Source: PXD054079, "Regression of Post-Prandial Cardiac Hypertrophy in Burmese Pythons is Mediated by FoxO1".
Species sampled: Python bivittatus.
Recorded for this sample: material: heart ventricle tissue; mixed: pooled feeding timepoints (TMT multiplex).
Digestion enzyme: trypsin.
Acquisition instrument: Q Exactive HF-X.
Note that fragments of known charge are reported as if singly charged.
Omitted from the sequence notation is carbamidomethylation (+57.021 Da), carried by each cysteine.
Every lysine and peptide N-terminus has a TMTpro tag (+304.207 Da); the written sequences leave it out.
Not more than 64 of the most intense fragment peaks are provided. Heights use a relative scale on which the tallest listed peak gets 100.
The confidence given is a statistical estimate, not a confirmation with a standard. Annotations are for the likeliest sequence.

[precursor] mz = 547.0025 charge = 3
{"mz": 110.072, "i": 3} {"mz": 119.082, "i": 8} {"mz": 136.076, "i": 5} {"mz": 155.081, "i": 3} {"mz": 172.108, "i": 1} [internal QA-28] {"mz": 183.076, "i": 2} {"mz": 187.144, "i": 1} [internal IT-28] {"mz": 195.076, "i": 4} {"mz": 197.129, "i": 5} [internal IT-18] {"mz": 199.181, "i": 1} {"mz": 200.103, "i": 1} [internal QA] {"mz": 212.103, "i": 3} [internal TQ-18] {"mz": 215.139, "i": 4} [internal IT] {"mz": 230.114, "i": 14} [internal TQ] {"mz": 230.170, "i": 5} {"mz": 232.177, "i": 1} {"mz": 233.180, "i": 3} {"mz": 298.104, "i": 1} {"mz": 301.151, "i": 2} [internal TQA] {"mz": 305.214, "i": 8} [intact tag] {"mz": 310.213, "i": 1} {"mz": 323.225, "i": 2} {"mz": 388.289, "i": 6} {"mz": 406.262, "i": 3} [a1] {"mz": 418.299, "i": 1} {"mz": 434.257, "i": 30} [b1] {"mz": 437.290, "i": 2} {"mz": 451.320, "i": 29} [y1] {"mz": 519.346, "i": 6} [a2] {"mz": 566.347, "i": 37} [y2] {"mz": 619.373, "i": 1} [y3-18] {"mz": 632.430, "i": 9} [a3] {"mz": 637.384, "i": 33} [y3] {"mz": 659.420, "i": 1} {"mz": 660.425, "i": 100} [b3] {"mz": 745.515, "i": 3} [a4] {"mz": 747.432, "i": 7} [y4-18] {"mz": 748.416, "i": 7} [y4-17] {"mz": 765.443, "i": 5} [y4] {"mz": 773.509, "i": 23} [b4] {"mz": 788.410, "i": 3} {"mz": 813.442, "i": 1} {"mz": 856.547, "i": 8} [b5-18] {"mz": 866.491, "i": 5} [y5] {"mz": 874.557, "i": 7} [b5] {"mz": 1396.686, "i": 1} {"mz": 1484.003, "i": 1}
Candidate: Q[+0.9840]LLITQADK
P(correct): 99%
PTMs: deamidation on Q1; Theoretical neutral mass: 1637.9849 Da; Mass error: +0.5 ppm; Bond coverage: 7 of 8; Protein: Myosin regulatory light chain 2, atrial isoform (MYL7, A0A9F2N141); Residues: 128-136; Residues the ladder does not order: none